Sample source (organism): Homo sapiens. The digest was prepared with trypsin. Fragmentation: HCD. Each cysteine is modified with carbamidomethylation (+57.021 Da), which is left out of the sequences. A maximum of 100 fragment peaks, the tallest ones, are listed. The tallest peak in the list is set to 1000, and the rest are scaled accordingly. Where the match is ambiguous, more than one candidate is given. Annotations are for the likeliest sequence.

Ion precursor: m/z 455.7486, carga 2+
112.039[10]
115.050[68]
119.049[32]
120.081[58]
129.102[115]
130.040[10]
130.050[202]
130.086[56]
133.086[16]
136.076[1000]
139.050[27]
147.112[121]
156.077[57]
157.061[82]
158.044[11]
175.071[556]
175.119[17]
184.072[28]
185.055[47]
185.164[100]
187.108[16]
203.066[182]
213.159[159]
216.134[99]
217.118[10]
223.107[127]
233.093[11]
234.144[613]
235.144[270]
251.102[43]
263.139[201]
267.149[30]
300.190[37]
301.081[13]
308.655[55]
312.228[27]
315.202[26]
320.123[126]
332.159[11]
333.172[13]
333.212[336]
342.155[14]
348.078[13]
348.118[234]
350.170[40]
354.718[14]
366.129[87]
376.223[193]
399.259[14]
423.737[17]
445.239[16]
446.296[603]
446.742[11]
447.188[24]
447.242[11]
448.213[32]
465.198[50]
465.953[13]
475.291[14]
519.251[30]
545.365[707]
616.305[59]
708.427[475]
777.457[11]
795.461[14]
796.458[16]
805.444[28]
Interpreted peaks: 147.112: y(1) +K; 234.144: y(2) +S; 333.212: y(3) +V; 446.296: y(4) +L; 545.365: y(5) +V; 708.427: y(6) +Y; 354.718: y(6)++; 795.461: y(7) +S; 203.066: b(2) +DS; 366.129: b(3) +Y; 465.198: b(4) +V; 129.102: y(1)-H2O; 130.086: y(1)-NH3; 216.134: y(2)-H2O; 217.118: y(2)-NH3; 315.202: y(3)-H2O; 185.055: b(2)-H2O; 348.118: b(3)-H2O; 447.188: b(4)-H2O; 175.071: a(2); 446.742: p-H2O++; 185.164: internal VL-CO; 187.108: internal VS; 213.159: internal VL; 223.107: internal SY-CO; 233.093: internal SY-H2O; 235.144: internal YV-CO; 251.102: internal SY; 263.139: internal YV; 300.190: internal LVS; 312.228: internal VLV; 332.159: internal SYV-H2O; 350.170: internal SYV; 376.223: internal YVL; 399.259: internal VLVS; 475.291: internal YVLV; 136.076: imm. Y; 447.242: p-H2O++ isotope
Match: DSYVLVSK [99%]
Modifications: none
Molecular formula: C41H67N9O14
Theoretical neutral mass: 909.4807 Da
Share of listed intensity explained: 86%
Bonds covered: 7 of 7
Protein: Melanoma-associated antigen B3 (MAGEB3, O15480)
Taxon: Homo sapiens
Stretches of unproven order: none